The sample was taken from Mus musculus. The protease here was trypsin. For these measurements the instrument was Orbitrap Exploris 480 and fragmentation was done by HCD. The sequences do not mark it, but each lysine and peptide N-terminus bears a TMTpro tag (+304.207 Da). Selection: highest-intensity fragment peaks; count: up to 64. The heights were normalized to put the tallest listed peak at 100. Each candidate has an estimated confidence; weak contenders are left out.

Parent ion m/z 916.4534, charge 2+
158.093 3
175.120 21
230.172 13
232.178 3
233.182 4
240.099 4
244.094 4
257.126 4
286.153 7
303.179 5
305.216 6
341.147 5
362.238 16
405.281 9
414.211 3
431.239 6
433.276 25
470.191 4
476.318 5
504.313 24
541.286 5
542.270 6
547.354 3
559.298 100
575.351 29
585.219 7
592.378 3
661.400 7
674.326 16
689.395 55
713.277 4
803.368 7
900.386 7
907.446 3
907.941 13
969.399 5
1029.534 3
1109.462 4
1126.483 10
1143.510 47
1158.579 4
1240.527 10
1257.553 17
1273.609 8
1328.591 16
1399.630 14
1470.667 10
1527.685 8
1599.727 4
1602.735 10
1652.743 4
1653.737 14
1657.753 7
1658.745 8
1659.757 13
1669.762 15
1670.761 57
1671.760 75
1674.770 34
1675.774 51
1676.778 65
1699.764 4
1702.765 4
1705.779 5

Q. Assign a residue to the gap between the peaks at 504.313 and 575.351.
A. A residue mass of 71.037, that of alanine (A), matches the observed gap of 71.038.

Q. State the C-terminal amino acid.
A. Arginine, R.

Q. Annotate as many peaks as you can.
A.
m/z 559.298: y4
m/z 689.395: b5
m/z 1143.510: y9
m/z 575.351: b4
m/z 433.276: b2
m/z 504.313: b3
m/z 175.120: y1
m/z 1257.553: y10
m/z 362.238: b1
m/z 674.326: y5
m/z 1328.591: y11
m/z 1399.630: y12
m/z 907.941: precursor-NH3²⁺
m/z 1240.527: y10-NH3
m/z 1126.483: y9-NH3
m/z 1470.667: y13
m/z 405.281: a2
m/z 1273.609: b10
m/z 803.368: y6
m/z 585.219: int PENED
m/z 900.386: y7-NH3
m/z 661.400: a5
m/z 286.153: y2-NH3
m/z 305.216: whole tag
m/z 542.270: y4-NH3
m/z 431.239: y3
m/z 303.179: y2
m/z 541.286: y4-H2O
m/z 476.318: a3
m/z 341.147: int NPE
m/z 713.277: int PENEDQ
m/z 244.094: int EN
m/z 1158.579: b9
m/z 470.191: int PENE
m/z 257.126: int QQ
m/z 158.093: y1-NH3
m/z 547.354: a4
m/z 1029.534: b8
m/z 907.446: precursor-H2O²⁺
m/z 414.211: y3-NH3

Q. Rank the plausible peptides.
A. GAAANPENEDQQQR, 99%

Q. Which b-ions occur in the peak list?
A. b1, b2, b3, b4, b5, b8, b9 and b10.

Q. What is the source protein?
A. Talin-2 (Tln2, Q71LX4), residues 880 to 893.

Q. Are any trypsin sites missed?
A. No.